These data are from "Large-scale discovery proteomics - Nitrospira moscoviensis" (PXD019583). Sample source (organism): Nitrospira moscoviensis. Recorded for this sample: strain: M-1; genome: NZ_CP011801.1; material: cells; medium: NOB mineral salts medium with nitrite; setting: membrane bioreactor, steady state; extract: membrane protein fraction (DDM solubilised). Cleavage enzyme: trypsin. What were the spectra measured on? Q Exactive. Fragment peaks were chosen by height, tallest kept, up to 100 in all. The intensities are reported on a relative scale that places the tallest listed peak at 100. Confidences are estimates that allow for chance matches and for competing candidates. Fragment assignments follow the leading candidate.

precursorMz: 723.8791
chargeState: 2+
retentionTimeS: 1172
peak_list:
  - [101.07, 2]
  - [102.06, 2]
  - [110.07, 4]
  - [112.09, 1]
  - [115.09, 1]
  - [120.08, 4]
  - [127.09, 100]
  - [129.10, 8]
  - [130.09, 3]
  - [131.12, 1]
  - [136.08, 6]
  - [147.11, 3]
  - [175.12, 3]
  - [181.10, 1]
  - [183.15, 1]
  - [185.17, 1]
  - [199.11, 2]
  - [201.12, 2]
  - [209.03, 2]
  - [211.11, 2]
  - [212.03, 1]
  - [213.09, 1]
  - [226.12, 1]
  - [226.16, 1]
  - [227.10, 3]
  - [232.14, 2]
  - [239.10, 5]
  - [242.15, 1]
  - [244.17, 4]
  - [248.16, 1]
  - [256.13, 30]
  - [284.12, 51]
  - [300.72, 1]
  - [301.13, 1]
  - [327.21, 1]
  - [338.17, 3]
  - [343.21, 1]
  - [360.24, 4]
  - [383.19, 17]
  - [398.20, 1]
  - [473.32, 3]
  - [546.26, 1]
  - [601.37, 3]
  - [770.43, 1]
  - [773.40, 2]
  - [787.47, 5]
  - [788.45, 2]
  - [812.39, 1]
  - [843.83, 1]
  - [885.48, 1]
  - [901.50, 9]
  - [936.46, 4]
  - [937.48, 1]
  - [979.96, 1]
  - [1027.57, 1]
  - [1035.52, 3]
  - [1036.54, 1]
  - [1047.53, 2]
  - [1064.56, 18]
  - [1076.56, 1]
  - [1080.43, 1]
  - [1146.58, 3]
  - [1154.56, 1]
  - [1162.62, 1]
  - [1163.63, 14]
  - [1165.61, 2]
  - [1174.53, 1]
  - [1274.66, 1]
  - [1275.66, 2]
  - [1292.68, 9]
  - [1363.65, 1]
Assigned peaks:
127.09	a(1)
284.12	b(2)
256.13	a(2)
1064.56	y(8)
383.19	b(3)
1163.63	y(9)
901.50	y(7)
1292.68	y(10)
129.10	y(1)-H2O
136.08	Y immonium
360.24	y(3)
473.32	y(4)
601.37	y(5)
130.09	y(1)-NH3
147.11	y(1)
1047.53	y(8)-NH3
1275.66	y(10)-NH3
101.07	Q immonium
102.06	E immonium
546.26	b(4)
1274.66	y(10)-H2O
343.21	y(3)-NH3
242.15	int QL
770.43	y(6)-NH3
112.09	R-NH3 immonium
301.13	int NW
Candidates:
1. (+57.02)-PEVYNWQLGRK (0.80)
Neutral mass: 1445.744 Da